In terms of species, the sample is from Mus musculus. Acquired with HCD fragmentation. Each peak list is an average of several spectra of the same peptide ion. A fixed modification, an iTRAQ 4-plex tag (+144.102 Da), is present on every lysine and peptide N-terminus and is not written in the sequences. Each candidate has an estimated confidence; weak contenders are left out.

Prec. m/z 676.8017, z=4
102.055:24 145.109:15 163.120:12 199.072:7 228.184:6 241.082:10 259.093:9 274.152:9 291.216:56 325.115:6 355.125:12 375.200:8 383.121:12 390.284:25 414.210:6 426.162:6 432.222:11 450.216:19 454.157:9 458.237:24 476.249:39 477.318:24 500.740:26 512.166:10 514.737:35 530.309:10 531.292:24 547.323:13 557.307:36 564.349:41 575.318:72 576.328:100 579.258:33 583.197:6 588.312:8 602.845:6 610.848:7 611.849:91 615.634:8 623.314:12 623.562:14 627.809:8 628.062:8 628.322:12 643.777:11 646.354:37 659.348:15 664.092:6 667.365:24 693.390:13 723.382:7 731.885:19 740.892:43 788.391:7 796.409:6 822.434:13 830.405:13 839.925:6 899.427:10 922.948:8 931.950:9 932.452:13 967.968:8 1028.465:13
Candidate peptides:
#1 ETTVAS[+79.9663]DS[+79.9663]EEEAGKEESSVK: 0.99
PTMs: phosphorylation on S6 and phosphorylation on S8 | Matched intensity: 67% | Bonds covered: 14 of 19 | Organism: Mus musculus | Order taken from the database: S6-E9, G13-K14
Peak assignments:
immonium E: 102.055
cleaved tag: 145.109
int EE-H2O: 241.082
int EE: 259.093
b1: 274.152
y1: 291.216
b2: 375.200
y2: 390.284
b3-H2O: 458.237
b3: 476.249
y3: 477.318
int EAGK: 530.309
int KEE: 531.292
y4-NH3: 547.323
b4-H2O: 557.307
y4: 564.349
b4: 575.318
y8++: 576.328
int GKEE: 588.312
y9-H2O++: 602.845
y9++: 611.849
b5: 646.354
y10-H2O++: 667.365
y5: 693.390
y11-H2O++: 731.885
y11++: 740.892
y12-H2O++: 796.409
y6: 822.434
b7-H3PO4: 830.405
y13-H3PO4++: 839.925